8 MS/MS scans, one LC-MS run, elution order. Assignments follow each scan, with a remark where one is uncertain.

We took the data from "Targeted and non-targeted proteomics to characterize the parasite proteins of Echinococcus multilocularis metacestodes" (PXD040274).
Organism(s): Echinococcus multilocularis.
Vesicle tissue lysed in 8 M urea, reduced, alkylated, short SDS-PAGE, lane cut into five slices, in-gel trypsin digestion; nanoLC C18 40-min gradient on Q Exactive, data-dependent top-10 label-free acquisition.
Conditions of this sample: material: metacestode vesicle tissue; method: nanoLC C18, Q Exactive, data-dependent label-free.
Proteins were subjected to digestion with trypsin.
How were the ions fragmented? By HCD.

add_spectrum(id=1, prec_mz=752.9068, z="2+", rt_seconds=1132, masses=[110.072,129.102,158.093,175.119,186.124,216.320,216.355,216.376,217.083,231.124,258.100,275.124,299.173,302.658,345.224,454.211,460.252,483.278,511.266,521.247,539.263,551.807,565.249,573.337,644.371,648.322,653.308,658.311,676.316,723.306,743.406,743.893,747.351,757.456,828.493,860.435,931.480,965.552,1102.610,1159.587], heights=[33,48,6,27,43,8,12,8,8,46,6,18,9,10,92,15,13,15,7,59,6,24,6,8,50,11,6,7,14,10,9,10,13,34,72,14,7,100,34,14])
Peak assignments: imm H 110.072, y1-NH3 158.093, y1 175.119, GK internal 186.124, b2 217.083, HH internal 275.124, y3 345.224, y4 460.252, y9++ 483.278, b5-H2O 521.247, b5 539.263, y10++ 551.807, y5 573.337, y6 644.371, a6 648.322, b6-H2O 658.311, b6 676.316, precursor-H2O++ 743.406, precursor-NH3++ 743.893, b7 747.351, y7 757.456, y8 828.493, b8 860.435, b9 931.480, y9 965.552, y10 1102.610, b11 1159.587
Proposed sequence: SEGKHHAIAIDLGR as its M+1 isotope (almost certain, 99%)
Modifications: none
Calculated monoisotopic mass: 1502.7954 Da
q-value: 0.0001
Order not shown by the fragments: S1-E2, G3-K4, L12-G13

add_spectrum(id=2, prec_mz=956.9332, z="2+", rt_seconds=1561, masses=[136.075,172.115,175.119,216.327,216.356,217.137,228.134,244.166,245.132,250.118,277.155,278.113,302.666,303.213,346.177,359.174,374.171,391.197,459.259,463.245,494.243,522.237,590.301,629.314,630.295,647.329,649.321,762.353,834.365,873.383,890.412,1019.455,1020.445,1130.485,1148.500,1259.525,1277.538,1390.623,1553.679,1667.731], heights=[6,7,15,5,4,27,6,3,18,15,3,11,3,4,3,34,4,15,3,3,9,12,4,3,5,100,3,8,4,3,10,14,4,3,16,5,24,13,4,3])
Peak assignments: imm Y 136.075, y1 175.119, a2 217.137, LN internal 228.134, b2 245.132, NY-CO internal 250.118, YL internal 277.155, NY internal 278.113, y2 303.213, b3 359.174, LNY internal 391.197, y3 463.245, a4 494.243, b4 522.237, y5-H2O 629.314, y5-NH3 630.295, y5 647.329, y6 762.353, y13++ 834.365, y7-NH3 873.383, y7 890.412, y8 1019.455, y9-H2O 1130.485, y9 1148.500, y10-H2O 1259.525, y10 1277.538, y11 1390.623, y12 1553.679, y13 1667.731
Proposed sequence: MLNYLEEEQDPSC[Carbamidomethyl]KR as its M+1 isotope (almost certain, 99%)
Modifications: carbamidomethylation on C13
Calculated monoisotopic mass: 1910.8502 Da
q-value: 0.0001
Order not shown by the fragments: M1-L2, P11-S12

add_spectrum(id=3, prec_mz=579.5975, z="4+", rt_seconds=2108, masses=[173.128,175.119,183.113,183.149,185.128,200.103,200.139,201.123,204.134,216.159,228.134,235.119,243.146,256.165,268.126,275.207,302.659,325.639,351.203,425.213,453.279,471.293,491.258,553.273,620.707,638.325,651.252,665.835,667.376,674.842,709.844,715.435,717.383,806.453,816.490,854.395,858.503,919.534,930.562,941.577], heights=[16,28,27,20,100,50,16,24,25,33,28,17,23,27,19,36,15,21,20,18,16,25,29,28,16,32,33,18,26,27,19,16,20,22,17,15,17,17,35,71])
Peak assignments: b2 185.128, AAG internal 200.103, b3 256.165, y2 275.207, PLNK internal 453.279, y8++ 471.293, y16+++ 620.707, PLNKVD internal 667.376, y16++ 930.562, y8 941.577
Proposed sequence: AIAAGAPPHIITFLPLNKVDKK as its M+1 isotope (about even, 60%); or other (about even, 40%)

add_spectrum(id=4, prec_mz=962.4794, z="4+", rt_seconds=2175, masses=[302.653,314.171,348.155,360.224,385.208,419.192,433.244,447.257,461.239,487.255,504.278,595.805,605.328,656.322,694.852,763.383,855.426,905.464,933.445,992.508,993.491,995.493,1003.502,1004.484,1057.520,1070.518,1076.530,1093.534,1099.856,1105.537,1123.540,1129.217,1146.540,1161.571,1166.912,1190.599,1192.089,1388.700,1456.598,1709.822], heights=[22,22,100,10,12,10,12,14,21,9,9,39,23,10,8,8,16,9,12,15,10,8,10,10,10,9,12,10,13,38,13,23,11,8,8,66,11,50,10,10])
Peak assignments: AEL internal 314.171, b3 348.155, y3 360.224, AELA internal 385.208, a4 433.244, y4 447.257, b4 461.239, y13++ 595.805, y6 605.328, y15++ 694.852, y16++ 763.383, y18++ 855.426, y10 905.464, y11 992.508, y20-H2O++ 993.491, b18++ 995.493, y30+++ 1057.520, y31+++ 1076.530, y12 1093.534, y32+++ 1105.537, y33+++ 1129.217, y34+++ 1166.912, y13 1190.599, y15 1388.700, y18 1709.822
Proposed sequence: FAELASGYLSGRPDHLQFFPSHPTPTSGSGVSASVNK as its M+1 isotope (highly likely, 90%)
Modifications: none
Calculated monoisotopic mass: 3844.8809 Da
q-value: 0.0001
Order not shown by the fragments: F1-E3, Y8-F18, P20-S21, P23-T24, G28-V31, S32-A33, V35-K37

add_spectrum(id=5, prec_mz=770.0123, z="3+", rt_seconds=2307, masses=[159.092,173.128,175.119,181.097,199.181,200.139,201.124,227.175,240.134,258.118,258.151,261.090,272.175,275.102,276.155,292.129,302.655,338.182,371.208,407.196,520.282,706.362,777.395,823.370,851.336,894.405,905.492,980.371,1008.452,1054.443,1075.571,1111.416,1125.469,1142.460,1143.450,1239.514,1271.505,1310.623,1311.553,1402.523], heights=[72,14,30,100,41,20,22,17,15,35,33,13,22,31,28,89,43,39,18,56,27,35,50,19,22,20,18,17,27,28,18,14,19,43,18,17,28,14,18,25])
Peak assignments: imm W 159.092, KA internal 200.139, EM internal 261.090, b2-NH3 275.102, y2 276.155, b2 292.129, AWI internal 371.208, y3 407.196, y4 520.282, y5 706.362, y6 777.395, y7 905.492, y16++ 1008.452, b9 1142.460, b10 1271.505, b11 1402.523
Proposed sequence: YQMFDRDADEMKAWIMEK as its M+1 isotope (almost certain, 99%)
Modifications: none
Calculated monoisotopic mass: 2306.0170 Da
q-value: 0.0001
Order not shown by the fragments: Y1-Q2, M3-D9, E17-K18

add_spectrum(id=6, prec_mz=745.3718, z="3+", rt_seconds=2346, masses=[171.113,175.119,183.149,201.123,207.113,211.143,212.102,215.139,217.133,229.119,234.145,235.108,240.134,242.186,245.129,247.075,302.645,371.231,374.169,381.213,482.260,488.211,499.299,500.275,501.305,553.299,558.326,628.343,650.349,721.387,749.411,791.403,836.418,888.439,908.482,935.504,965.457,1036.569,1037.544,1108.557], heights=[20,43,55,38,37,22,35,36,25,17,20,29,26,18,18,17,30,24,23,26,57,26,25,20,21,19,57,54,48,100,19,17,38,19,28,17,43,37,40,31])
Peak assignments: y2 234.145, PAA internal 240.134, EKL internal 371.231, PFE internal 374.169, y3 381.213, y4 482.260, PFEN internal 488.211, b4 500.275, y5 553.299, b6-H2O 650.349, y7 721.387, y8 836.418, y9 965.457
Proposed sequence: EEKLPAPFENLEDPAATFSK as its M+1 isotope (highly likely, 85%); or other (less likely, 15%)
Modifications: none
Calculated monoisotopic mass: 2232.0950 Da
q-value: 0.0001
Order not shown by the fragments: E1-L4, P5-L11, P14-A15, S19-K20

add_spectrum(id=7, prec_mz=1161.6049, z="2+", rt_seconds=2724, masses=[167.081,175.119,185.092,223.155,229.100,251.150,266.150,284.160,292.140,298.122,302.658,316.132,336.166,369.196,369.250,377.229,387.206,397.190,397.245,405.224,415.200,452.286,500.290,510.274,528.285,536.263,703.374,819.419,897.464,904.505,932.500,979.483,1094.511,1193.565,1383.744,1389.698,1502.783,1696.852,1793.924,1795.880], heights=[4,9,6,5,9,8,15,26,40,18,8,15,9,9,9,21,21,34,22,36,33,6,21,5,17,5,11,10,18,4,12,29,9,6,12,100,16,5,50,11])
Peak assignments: PS-H2O internal 167.081, y1 175.119, PS internal 185.092, HL-CO internal 223.155, b2 229.100, HL internal 251.150, PSV-H2O internal 266.150, PSV internal 284.160, PGH internal 292.140, b3-H2O 298.122, b3 316.132, a4 387.206, b4-H2O 397.190, PSVI internal 397.245, IPGH internal 405.224, b4 415.200, a5 500.290, b5-H2O 510.274, b5 528.285, y7 703.374, b8 819.419, y17++ 897.464, a9 904.505, b9 932.500, y9 979.483, y10 1094.511, y13 1389.698, y14 1502.783, y16 1696.852, y17 1793.924
Proposed sequence: MPSVIPGHLPVVDFEAALSGER as its M+1 isotope (almost certain, 99%)
Modifications: none
Calculated monoisotopic mass: 2320.1886 Da
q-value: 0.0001
Order not shown by the fragments: M1-P2, G7-H8, P10-V12, F14-E15, A16-E21

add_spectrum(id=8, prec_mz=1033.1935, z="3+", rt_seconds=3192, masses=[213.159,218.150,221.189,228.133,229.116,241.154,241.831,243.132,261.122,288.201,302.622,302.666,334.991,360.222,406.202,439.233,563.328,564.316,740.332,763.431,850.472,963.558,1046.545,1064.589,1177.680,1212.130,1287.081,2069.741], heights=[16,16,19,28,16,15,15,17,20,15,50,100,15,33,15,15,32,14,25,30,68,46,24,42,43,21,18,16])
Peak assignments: y2 288.201, y4 563.328, y6 763.431, y7 850.472, y8 963.558, y9 1064.589, y10 1177.680
Proposed sequence: SESTDENASLLLC[Carbamidomethyl]AENAILTLSSLFQLR as its M+2 isotope (highly likely, 85%); or other (less likely, 15%)
Modifications: carbamidomethylation on C13
Calculated monoisotopic mass: 3094.5492 Da
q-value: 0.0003
Order not shown by the fragments: S1-I18, S23-L24, F25-Q26, L27-R28